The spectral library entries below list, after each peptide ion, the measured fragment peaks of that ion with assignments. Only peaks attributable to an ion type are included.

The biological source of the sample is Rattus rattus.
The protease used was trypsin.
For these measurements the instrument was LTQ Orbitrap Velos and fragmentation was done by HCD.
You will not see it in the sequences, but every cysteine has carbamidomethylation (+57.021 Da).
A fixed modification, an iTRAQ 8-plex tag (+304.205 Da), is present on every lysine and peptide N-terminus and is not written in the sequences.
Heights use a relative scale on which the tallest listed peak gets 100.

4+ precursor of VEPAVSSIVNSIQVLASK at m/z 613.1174
• 1087.6149/8 b8
• 974.5400/11 b7
• 956.5348/29 b7-H2O
• 949.5981/9 y6
• 821.5349/14 y5
• 801.4754/9 b5 isotope
• 800.4818/24 b5
• 722.4680/31 y4
• 701.4093/84 b4
• 673.4180/11 a4
• 609.3845/59 y3
• 538.3463/57 y2
• 533.3204/100 b2
• 451.3157/33 y1
• 404.2780/39 b1
• 305.2087/10 whole tag
• 301.1514/8 internal-VNS
• 283.1398/13 internal-VNS-H2O
• 214.1193/8 internal-VN
• 202.0827/8 internal-NS
• 101.0709/10 immonium Q
Match probability: 0.99